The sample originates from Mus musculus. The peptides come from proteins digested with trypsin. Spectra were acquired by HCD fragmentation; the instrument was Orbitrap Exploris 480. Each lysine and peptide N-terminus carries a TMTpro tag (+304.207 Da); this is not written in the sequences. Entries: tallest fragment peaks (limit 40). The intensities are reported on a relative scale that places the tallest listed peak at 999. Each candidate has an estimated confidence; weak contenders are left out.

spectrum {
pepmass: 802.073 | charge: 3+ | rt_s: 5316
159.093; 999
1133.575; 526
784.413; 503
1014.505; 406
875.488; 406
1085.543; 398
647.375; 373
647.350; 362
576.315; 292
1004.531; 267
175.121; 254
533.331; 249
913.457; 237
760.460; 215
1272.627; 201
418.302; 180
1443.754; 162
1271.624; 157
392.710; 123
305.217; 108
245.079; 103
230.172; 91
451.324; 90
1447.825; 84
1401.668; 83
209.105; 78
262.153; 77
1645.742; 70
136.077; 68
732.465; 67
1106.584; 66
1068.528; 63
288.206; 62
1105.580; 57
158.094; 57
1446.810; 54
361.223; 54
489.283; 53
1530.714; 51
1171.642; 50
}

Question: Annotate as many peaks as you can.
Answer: 159.093 W immonium, 1133.575 b7+, 784.413 y7+, 1014.505 y9+, 875.488 b5+, 1085.543 y10+, 647.375 b3+, 647.350 y6+, 576.315 y5+, 1004.531 b6+, 175.121 y1+, 533.331 b2+, 913.457 y8+, 760.460 b4+, 1272.627 y11+ iso1, 418.302 b1+, 1271.624 y11+, 392.710 y7++, 305.217 whole tag, 245.079 int. DE, 209.105 int. HA, 262.153 y2+, 732.465 a4+, 1106.584 a7+ iso1, 1105.580 a7+, 158.094 y1-NH3+, 361.223 y3+, 489.283 y4+

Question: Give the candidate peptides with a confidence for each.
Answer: LDNLDEEWATEHASQVSR [very high, 99%]

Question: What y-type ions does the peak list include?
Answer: y1, y2, y3, y4, y5, y6, y7, y8, y9, y10 and y11.

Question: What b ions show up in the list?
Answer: b1, b2, b3, b4, b5, b6 and b7.

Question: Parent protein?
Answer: Protein odr-4 homolog (Odr4, Q4PJX1), residues 64 to 81.

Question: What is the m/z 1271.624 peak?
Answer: At m/z 1271.624 the ion is y11+, which denotes the last 11 residues (WATEHASQVSR), charge 1+.